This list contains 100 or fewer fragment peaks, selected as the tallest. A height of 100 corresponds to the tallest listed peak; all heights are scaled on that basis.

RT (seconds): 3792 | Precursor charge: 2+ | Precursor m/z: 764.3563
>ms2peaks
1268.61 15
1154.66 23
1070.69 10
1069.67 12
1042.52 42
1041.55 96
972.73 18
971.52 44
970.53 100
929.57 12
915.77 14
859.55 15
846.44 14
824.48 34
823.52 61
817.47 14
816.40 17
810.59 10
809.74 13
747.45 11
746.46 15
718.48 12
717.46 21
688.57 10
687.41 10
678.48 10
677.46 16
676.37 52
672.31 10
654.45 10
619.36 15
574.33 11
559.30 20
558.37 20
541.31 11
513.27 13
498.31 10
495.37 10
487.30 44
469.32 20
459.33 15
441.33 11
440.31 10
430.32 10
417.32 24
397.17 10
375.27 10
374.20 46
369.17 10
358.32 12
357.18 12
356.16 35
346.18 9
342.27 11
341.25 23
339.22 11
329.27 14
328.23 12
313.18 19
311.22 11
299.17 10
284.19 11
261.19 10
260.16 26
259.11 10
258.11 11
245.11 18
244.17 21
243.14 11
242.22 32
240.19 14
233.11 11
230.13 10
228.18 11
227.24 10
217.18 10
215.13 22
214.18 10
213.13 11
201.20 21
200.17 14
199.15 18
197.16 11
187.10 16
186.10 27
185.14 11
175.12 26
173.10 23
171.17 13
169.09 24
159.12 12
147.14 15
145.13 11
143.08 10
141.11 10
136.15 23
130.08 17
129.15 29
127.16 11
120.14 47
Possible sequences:
#1 [Carbamidomethyl]-DSNLAFFGSDLER | favoured
#2 D[Carbamidomethyl]SNLAFFGSDLER | outside chance
Positional isomers that this scan does not fully resolve.
Species: Exaiptasia diaphana
Labelled peaks under the best match: 120.14 Imm-F | 145.13 a1 | 173.10 b1 | 175.12 y1 | 242.22 b2-H2O | 260.16 b2 | 346.18 a3 | 356.16 b3-H2O | 374.20 b3 | 375.27 b3 M+1 | 417.32 y3 | 459.33 a4 | 469.32 b4-H2O | 487.30 b4 | 541.31 b5-NH3 | 558.37 b5 | 619.36 y5 | 676.37 y6 | 677.46 y6 M+1 | 687.41 b6-H2O | 823.52 y7 | 824.48 y7 M+1 | 970.53 y8 | 971.52 y8 M+1 | 1041.55 y9 | 1042.52 y9 M+1 | 1154.66 y10 | 1268.61 y11

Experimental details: Source species: Exaiptasia diaphana. Experimental condition: material: host tissue fraction (symbionts removed). Digestion was done with trypsin. MS2 spectra: HCD, acquired on Orbitrap Fusion Lumos. Fragment m/z values are accurate only to about 0.5.